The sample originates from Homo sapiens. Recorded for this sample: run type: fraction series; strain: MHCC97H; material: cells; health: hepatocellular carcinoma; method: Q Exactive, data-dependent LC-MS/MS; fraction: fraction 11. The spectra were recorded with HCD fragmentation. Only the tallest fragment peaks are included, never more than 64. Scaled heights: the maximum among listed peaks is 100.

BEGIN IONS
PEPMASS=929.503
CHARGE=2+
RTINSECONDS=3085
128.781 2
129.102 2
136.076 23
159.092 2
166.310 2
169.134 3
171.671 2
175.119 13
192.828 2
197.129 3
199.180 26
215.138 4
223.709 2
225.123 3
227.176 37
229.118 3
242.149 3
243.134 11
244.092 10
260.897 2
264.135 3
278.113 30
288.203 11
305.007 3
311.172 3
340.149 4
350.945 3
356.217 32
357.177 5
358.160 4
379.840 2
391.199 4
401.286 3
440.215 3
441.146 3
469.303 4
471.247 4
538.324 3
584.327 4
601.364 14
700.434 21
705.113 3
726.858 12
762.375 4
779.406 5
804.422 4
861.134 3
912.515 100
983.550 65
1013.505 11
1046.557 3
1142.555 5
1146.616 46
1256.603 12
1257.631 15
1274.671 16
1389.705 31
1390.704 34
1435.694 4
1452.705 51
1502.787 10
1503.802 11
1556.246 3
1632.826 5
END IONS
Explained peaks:
175.119 y1 +R
288.203 y2 +I
401.286 y3 +L
601.364 y5 +AE
700.434 y6 +V
912.515 y8 +PD
983.550 y9 +A
1146.616 y10 +Y
1274.671 y11 +Q
1389.705 y12 +D
1502.787 y13 +L
227.176 b2 +LL
356.217 b3 +E
469.303 b4 +L
584.327 b5 +D
1257.631 b11
199.180 a2
215.138 internal LE-CO
225.123 internal LE-H2O
229.118 internal LD
243.134 internal LE
244.092 internal DQ
340.149 internal ELD-H2O
357.177 internal LDQ
358.160 internal ELD
471.247 internal LELD
136.076 imm(Y)
1390.704 y12 isotope
1503.802 y13 isotope
ID: LLELDQYAPDVAELIR (prob. 99%)
Modified residues: none
Elemental formula: C84H136N20O27
Intensity explained: 73%
Backbone bonds with an ion: 12 of 15
Source protein: GPI-anchor transamidase component PIGU (PIGU, Q9H490)
Species: Homo sapiens
Order taken from the database: P9-D10, A12-E13